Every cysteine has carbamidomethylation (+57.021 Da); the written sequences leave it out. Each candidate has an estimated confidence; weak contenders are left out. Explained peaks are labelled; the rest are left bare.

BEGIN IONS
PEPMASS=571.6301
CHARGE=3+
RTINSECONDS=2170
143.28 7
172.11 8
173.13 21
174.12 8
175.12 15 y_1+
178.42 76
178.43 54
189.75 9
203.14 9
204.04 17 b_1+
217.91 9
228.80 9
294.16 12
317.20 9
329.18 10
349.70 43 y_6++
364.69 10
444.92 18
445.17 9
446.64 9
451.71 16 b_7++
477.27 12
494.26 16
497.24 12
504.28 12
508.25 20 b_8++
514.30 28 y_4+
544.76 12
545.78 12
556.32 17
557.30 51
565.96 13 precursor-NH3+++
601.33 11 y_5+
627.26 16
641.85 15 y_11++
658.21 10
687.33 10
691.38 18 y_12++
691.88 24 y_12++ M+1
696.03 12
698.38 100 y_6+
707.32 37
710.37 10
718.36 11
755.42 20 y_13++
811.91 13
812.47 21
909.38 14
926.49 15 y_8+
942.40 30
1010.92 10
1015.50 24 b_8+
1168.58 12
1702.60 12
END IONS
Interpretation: [Carbamyl]-CKVNNKDLPSPIER (highly likely, 90%)
Modifications: carbamylation on the N-terminus; Chemical formula: C71H121N23O24S; Monoisotopic mass: 1711.8676 Da; Explained intensity: 37%; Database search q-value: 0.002; Order not fixed by the main ion series: N4-K6, P11-E13

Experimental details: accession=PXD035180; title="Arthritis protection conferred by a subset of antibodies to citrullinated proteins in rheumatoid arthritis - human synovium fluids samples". Organism: Homo sapiens. Conditions of this sample: material: synovial fluid, immunoprecipitated; clinical group: rheumatoid arthritis. Enzymatic digestion was performed using trypsin. Mass spectrometer: Orbitrap Fusion Lumos. Fragmentation method: HCD.